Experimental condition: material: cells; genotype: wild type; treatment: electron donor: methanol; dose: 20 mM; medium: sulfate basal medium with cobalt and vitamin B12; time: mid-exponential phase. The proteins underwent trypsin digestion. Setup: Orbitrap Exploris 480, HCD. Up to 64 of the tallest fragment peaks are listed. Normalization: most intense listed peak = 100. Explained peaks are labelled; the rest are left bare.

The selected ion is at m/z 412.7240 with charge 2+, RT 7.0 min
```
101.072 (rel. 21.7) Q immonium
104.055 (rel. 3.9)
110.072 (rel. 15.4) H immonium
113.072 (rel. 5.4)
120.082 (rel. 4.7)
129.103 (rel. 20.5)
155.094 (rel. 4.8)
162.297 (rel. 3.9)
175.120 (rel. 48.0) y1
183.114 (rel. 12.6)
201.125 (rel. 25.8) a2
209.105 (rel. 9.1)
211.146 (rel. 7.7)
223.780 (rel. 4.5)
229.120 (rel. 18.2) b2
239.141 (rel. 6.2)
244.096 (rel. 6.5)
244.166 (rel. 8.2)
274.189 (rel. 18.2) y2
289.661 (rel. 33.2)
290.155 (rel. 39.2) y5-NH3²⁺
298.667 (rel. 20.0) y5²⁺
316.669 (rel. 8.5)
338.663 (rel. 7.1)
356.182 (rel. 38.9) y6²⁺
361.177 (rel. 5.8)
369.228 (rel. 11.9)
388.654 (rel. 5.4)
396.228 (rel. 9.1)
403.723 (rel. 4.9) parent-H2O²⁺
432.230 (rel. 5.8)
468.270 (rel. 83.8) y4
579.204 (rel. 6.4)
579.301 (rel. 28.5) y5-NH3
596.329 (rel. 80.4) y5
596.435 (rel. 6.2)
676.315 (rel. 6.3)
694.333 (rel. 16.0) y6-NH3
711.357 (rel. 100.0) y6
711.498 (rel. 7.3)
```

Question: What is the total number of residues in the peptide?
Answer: The peptide has 7 residues.

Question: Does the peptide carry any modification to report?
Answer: None.

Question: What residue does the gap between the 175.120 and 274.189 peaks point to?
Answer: The observed gap, 99.069, agrees with the residue mass of valine (V), 99.068.

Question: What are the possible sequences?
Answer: LDQGHVR 0.99